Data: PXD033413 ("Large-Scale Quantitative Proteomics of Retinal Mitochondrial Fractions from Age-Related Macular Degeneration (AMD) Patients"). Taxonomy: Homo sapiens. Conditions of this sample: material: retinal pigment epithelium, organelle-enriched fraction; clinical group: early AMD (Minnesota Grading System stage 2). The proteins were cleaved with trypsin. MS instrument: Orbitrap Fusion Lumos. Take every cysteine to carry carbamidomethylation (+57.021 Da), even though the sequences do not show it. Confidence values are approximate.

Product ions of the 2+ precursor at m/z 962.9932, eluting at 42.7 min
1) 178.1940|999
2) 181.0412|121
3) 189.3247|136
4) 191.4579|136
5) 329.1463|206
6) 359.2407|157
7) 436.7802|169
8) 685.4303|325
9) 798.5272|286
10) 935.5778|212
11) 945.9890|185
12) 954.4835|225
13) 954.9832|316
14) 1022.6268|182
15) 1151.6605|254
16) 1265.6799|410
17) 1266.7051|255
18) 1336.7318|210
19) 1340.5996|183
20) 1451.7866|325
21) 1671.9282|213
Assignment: SGTTQNANESHIVVQALR
Confidence: 90%
Modified residues: none; Calculated mass: 1923.9763 Da; Bonds covered: 8 of 17; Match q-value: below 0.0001; Species: Homo sapiens; Residues the ladder does not order: S1-N6, V13-Q15, A16-R18
Peak annotations: 1265.6799: y11, 685.4303: y6, 954.9832: parent-17^2+i, 798.5272: y7, 1151.6605: y10, 954.4835: parent-17^2, 935.5778: y8, 1336.7318: y12, 329.1463: b4-18, 1022.6268: y9, 359.2407: y3